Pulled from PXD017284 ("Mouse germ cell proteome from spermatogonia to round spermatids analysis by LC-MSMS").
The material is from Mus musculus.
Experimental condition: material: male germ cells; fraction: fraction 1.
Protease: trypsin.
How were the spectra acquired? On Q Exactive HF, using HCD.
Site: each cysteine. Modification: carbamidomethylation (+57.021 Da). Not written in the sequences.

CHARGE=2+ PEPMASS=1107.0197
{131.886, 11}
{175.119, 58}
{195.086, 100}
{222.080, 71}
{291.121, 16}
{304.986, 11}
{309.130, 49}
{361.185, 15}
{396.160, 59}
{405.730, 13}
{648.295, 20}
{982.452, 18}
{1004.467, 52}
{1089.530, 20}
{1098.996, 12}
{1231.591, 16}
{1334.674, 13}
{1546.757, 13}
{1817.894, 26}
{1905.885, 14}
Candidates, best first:
- GHNSPSSTTLQVGVAEGTEADR | 0.90
Elemental formula: C89H145N29O37
Monoisotopic mass: 2212.0356 Da
Error: -4.9 ppm
Share of listed intensity explained: 75%
Bonds covered: 9 of 21
Source protein: Multiple ankyrin repeats single KH domain binding protein 3 (Maskbp3, F6RUI8)
Taxon: Mus musculus
Measured neutral mass: 2212.025 Da
Ion assignments:
{131.886, 11} none
{175.119, 58} y1
{195.086, 100} b2
{222.080, 71} none
{291.121, 16} b3-18
{304.986, 11} none
{309.130, 49} b3
{361.185, 15} y3
{396.160, 59} b4
{405.730, 13} none
{648.295, 20} y6
{982.452, 18} b10
{1004.467, 52} y10
{1089.530, 20} none
{1098.996, 12} none
{1231.591, 16} y12
{1334.674, 13} none
{1546.757, 13} y15
{1817.894, 26} y18
{1905.885, 14} b20-18